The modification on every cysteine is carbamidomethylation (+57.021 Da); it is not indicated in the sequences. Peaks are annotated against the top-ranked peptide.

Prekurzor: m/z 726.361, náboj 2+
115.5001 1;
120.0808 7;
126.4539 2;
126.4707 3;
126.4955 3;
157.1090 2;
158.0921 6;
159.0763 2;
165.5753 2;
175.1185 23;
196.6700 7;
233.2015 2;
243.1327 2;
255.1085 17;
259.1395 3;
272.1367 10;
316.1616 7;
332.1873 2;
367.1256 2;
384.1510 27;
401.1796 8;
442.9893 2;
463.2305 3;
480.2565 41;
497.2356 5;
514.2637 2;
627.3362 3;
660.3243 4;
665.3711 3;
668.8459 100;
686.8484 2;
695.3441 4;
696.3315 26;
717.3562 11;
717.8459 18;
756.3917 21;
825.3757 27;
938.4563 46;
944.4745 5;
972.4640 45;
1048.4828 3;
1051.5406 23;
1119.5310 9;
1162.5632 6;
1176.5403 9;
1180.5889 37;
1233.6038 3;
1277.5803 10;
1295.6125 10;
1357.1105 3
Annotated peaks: 175.1185: y(1), 480.2565: y(4), 696.3315: y(6), 825.3757: y(7), 938.4563: y(8), 1051.5406: y(9), 1180.5889: y(10), 668.8459: y(11)^2, 272.1367: b(2), 401.1796: b(3), 514.2637: b(4), 627.3362: b(5), 756.3917: b(6), 972.4640: b(8), 1119.5310: b(9), 1176.5403: b(10), 1277.5803: b(11), 157.1090: y(1)-H2O, 158.0921: y(1)-NH3, 259.1395: y(2)-NH3, 316.1616: y(3)-NH3, 463.2305: y(4)-NH3, 1162.5632: y(10)-H2O, 660.3243: y(11)-NH3^2, 255.1085: b(2)-NH3, 384.1510: b(3)-NH3, 497.2356: b(4)-NH3, 944.4745: a(8), 717.3562: precursor-H2O^2, 717.8459: precursor-NH3^2, 159.0763: int. GT, 243.1327: int. EI, 120.0808: imm(F)
First choice: DREILESEFGTR 0.99
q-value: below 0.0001
Taxon: Sordaria macrospora
Measured neutral mass: 1450.707 Da

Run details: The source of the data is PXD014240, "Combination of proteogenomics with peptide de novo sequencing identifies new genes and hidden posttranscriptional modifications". The sample derives from Sordaria macrospora. Digestion of the proteins employed trypsin.